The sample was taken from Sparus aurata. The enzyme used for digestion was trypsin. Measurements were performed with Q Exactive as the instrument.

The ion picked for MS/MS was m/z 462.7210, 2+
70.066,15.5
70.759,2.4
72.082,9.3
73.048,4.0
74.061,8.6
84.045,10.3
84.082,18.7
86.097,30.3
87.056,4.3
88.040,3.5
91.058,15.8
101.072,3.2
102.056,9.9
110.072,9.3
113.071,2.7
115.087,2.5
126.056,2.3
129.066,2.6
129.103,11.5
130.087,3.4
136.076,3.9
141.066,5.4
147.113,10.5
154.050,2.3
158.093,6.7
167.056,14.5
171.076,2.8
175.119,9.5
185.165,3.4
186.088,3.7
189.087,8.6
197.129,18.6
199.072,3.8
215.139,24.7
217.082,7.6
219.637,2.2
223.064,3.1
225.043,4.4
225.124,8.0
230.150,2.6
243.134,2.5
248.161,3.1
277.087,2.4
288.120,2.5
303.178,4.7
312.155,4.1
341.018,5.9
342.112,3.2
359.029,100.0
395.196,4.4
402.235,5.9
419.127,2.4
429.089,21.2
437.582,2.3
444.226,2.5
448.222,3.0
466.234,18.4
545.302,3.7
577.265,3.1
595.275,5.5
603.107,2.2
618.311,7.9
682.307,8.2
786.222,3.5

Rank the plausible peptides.
ELSEAM(ox)TK
Posterior probability: 0.99
Alternative assignments: nothing close

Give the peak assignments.
74.06 (imm. T), 84.05 (imm. E-H2O), 84.08 (imm. K-NH3), 86.10 (imm. L/I), 102.06 (a1), 129.10 (y1-H2O), 130.09 (y1-NH3), 147.11 (y1), 215.14 (a2), 225.12 (b2-H2O), 230.15 (y2-H2O), 243.13 (b2), 248.16 (y2), 288.12 (internal SEA), 312.16 (b3-H2O), 395.20 (y3), 402.24 (y4-CH4SO), 448.22 (y4-H2O), 466.23 (y4), 577.27 (y5-H2O), 595.28 (y5), 618.31 (y6-CH4SO), 682.31 (y6)